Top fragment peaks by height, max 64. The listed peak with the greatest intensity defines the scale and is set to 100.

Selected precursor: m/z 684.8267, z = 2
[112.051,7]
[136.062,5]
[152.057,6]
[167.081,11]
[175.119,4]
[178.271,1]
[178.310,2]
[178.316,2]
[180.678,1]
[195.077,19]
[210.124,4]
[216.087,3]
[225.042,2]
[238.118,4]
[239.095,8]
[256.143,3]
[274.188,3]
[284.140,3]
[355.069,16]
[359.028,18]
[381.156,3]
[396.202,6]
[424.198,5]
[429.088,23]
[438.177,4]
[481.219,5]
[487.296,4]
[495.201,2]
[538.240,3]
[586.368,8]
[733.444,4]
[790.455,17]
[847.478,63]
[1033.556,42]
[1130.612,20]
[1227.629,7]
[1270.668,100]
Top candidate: AS(+79.97)PWGGFVNVVR
Confidence: 0.99
PTMs: phosphorylation on S2
Molecular formula: C60H90N17O18P
Error: +0.1 ppm
Measured neutral mass: 1367.639 Da
Residues whose order the peaks leave open: A1-S2, N9-V10
Peak identities: y1+ (175.119) | y2+ (274.188) | y4+ (487.296) | y5+ (586.368) | y6+ (733.444) | y7+ (790.455) | y8+ (847.478) | y9+ (1033.556) | y10+ (1130.612) | b3-H3PO4+ (238.118) | b4-H3PO4+ (424.198) | b5-H3PO4+ (481.219) | b6-H3PO4+ (538.240) | internal PW-CO (256.143) | internal PW (284.140)

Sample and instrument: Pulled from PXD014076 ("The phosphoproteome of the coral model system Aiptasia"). Taxonomy: Exaiptasia diaphana. The sample: material: whole anemones; extract: TiO2 phosphopeptide enrichment after high pH fractionation. For digestion, trypsin was used. Charge deconvolution was applied to those fragments whose charge was readable.